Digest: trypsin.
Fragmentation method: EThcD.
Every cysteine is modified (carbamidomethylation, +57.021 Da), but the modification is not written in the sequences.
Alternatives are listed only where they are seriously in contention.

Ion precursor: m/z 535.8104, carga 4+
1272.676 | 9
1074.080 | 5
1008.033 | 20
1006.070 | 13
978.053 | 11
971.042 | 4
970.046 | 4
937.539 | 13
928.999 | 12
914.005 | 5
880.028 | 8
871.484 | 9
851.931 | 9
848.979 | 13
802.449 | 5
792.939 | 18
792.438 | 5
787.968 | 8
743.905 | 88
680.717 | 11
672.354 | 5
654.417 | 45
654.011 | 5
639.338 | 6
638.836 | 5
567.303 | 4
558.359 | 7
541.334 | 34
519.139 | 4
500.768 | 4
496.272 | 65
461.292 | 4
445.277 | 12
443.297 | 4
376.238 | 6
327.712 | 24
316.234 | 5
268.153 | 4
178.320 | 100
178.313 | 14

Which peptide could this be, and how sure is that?
KGIELIPLGQVVYFIADHK, near certain

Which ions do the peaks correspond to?
268.153 → z2
316.234 → c3
327.712 → b6++
376.238 → b7++
445.277 → c4
461.292 → b9++
496.272 → y13+++
541.334 → b5
558.359 → c5
567.303 → z5
638.836 → y11++
639.338 → y11++ isotope
654.417 → b6
743.905 → y13++
787.968 → c14++
792.438 → z14++
848.979 → z15++
880.028 → c16++
937.539 → c17++
970.046 → z17++
978.053 → y17++
1006.070 → c18++

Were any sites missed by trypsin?
Total missed: 1 (after K1).

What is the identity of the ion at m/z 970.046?
The identity of the m/z 970.046 peak is z17++: the last 17 residues (IELIPLGQVVYFIADHK), charge 2+.

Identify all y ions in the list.
y11, y13 and y17.